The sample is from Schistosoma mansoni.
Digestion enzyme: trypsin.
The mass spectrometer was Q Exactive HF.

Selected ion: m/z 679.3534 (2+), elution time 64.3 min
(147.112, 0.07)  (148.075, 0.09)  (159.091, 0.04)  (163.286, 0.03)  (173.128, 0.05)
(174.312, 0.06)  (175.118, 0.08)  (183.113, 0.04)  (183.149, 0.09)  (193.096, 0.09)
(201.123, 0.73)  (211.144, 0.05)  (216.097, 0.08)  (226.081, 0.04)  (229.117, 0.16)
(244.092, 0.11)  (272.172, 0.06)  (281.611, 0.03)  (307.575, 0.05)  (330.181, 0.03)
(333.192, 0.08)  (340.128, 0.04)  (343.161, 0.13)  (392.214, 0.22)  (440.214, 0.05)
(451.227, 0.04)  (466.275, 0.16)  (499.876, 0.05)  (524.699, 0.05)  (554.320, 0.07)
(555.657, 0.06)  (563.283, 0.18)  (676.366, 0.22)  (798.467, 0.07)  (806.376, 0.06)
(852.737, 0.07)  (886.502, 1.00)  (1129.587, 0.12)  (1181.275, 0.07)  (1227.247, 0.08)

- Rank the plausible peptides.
  DINEPILTEWK (prob. 99%)

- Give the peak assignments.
  - y1, 147.112
- W immonium, 159.091
- internal PI-CO, 183.149
- a2, 201.123
- internal PI, 211.144
- internal NE-CO, 216.097
- internal NE-H2O, 226.081
- b2, 229.117
- internal NE, 244.092
- y2, 333.192
- b3, 343.161
- internal PILTE, 554.320
- y4, 563.283
- y5, 676.366
- y7, 886.502
- y9, 1129.587

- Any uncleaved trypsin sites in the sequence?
  Missed sites: 0.

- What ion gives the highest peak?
  The identity of the m/z 886.502 peak is y7: the last 7 residues (PILTEWK), charge 1+.